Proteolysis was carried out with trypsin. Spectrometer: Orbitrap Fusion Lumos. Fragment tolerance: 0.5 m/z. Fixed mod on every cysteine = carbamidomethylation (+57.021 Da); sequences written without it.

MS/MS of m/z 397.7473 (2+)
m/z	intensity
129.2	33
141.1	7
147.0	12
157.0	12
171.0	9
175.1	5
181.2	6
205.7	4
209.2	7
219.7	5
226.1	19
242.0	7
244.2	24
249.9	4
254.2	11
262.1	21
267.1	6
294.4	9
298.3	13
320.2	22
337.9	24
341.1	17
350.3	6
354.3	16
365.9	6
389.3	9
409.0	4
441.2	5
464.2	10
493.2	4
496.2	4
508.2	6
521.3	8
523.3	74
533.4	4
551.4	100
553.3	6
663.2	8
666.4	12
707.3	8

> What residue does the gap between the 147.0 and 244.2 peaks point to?
It works out to 97.2, which fits proline (P) (residue mass 97.1).

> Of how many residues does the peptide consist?
Residue count: 7.

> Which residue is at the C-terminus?
Lysine (K)

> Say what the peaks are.
y1 = 147.0, y2 = 244.2, y6 = 707.3, y6²⁺ = 354.3, b3 = 341.1, b5 = 551.4, y1-H2O = 129.2, y2-H2O = 226.1, b5-H2O = 533.4, a2 = 157.0, a5 = 523.3

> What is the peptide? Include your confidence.
SPRPLPK, probability 0.98

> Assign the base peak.
That's b5 at m/z 551.4, in other words the first 5 residues (SPRPL), charge 1+.

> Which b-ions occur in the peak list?
b3 and b5.

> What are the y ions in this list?
y1, y2 and y6.

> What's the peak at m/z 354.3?
Ion: y6²⁺. m/z: 354.3. Corresponds to the last 6 residues (PRPLPK), charge 2+.